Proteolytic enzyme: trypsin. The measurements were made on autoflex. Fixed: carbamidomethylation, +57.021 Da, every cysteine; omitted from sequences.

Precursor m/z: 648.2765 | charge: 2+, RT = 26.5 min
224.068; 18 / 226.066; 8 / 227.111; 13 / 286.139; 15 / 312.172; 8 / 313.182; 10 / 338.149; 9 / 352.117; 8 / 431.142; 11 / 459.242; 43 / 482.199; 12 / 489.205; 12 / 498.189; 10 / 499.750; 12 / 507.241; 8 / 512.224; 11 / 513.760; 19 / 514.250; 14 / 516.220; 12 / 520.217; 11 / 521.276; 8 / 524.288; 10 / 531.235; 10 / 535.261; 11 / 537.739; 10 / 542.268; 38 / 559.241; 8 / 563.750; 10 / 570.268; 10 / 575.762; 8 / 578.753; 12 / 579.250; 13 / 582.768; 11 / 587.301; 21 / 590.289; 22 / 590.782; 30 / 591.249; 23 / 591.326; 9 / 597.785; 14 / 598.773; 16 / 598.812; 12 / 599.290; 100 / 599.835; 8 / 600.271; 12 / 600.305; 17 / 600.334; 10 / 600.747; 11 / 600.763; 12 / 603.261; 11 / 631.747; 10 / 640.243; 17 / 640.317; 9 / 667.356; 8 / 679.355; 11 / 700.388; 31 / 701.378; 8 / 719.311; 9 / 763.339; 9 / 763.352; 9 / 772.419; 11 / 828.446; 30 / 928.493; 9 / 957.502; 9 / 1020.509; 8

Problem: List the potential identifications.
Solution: NGS(+79.97)EGALQFHR
ID confidence: 0.99

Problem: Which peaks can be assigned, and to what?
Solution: {"599.290": "p-H3PO4(2+)", "459.242": "y3", "542.268": "y10-H3PO4(2+)", "700.388": "y5", "828.446": "y7", "591.249": "y10(2+)", "587.301": "y4", "513.760": "y9-H3PO4(2+)", "512.224": "b10-H3PO4(2+)", "498.189": "b6-H3PO4", "313.182": "internal ALQ", "570.268": "y4-NH3", "957.502": "y8", "312.172": "y2"}